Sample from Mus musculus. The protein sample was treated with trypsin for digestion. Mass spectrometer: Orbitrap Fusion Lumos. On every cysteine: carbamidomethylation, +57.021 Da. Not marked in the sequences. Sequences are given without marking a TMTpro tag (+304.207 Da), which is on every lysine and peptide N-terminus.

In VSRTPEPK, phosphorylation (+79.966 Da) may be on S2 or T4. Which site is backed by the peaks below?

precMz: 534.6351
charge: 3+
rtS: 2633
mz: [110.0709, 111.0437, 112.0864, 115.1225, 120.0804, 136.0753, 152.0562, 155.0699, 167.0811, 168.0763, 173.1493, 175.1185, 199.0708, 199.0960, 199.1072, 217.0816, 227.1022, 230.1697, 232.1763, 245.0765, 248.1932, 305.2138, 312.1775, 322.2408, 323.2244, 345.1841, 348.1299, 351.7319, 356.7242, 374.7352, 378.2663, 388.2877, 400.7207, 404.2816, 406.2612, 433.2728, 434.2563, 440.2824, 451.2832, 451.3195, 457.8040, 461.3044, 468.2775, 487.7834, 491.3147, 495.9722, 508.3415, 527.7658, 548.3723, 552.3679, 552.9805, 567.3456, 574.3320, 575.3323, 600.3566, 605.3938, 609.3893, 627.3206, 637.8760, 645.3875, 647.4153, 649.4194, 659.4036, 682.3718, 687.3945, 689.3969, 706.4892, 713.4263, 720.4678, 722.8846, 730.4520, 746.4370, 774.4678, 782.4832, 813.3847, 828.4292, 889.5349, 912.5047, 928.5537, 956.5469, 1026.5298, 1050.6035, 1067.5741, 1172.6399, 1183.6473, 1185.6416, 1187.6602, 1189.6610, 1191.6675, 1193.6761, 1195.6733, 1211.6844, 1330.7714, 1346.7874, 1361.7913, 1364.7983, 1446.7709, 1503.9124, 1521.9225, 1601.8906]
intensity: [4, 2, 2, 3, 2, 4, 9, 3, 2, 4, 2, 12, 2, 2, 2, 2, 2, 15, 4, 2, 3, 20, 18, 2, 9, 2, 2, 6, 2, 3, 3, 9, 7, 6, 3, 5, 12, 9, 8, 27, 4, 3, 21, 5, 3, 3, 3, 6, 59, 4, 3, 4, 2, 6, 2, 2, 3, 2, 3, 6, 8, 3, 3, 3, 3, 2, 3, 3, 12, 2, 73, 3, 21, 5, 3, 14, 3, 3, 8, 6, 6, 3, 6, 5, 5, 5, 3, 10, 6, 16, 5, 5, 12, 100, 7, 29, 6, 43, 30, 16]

Result: site T4, VSRT(+79.97)PEPK. Fits T4, not S2: b2 at 491.3147 and b3 at 647.4153.

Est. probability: 0.99
Peaks accounted for:
112.0864  Imm-R-17
305.2138  intact tag
404.2816  b1
451.3195  y1
491.3147  b2
527.7658  b6^2+
548.3723  y2
647.4153  b3
659.4036  y3-18
730.4520  b4-98
774.4678  y4
828.4292  b4
956.5469  b6-98
1601.8906  p